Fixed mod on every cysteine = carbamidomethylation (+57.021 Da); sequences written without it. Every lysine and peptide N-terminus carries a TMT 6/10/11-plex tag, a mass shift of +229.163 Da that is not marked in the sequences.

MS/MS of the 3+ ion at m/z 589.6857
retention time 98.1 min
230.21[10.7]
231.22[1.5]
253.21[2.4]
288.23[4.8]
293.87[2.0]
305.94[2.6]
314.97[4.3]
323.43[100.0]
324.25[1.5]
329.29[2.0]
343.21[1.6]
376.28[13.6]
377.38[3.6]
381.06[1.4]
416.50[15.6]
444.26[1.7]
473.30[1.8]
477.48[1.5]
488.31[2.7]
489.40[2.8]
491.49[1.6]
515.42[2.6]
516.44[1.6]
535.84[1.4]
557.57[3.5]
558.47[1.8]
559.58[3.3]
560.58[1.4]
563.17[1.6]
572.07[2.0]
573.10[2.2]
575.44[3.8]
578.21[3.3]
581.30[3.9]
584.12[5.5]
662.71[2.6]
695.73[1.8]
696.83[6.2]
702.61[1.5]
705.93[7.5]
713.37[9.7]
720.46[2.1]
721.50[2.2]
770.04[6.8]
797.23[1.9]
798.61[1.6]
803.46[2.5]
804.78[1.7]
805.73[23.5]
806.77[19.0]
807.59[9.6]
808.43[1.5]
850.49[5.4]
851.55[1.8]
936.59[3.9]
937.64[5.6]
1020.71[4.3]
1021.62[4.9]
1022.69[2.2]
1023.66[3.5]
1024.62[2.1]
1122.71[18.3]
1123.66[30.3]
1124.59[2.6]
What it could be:
  LTIYSEADLRK, 99%
Mods: only the fixed ones
Chemical formula: C74[13C]8H137N17[15N]2O23
Calculated monoisotopic mass: 1766.0344 Da
Species: Homo sapiens
Measured neutral mass: 1766.035 Da
Peaks accounted for:
y3 2+	323.43
y1	376.28
y1 isotope	377.38
y5 2+ or a2	416.50
b3	557.57
y9 2+	662.71
y10 2+	713.37
b4	720.46
b6	936.59
b8	1122.71

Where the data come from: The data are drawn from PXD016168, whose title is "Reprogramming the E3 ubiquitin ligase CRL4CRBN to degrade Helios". Sampled organism(s): Homo sapiens. Recorded for this sample: run type: fraction series; strain: Jurkat; material: cells; health: T-cell acute lymphoblastic leukemia cell line; time: 4 hours; tmt channels: vehicle (DMSO) x3, ALV1 1 µM, ALV2 1 µM; fraction: 14. Digest: trypsin. The fragmentation method was CID, and the measurements were made on Orbitrap Fusion Lumos. The fragment scans are low resolution (about ±0.5 m/z).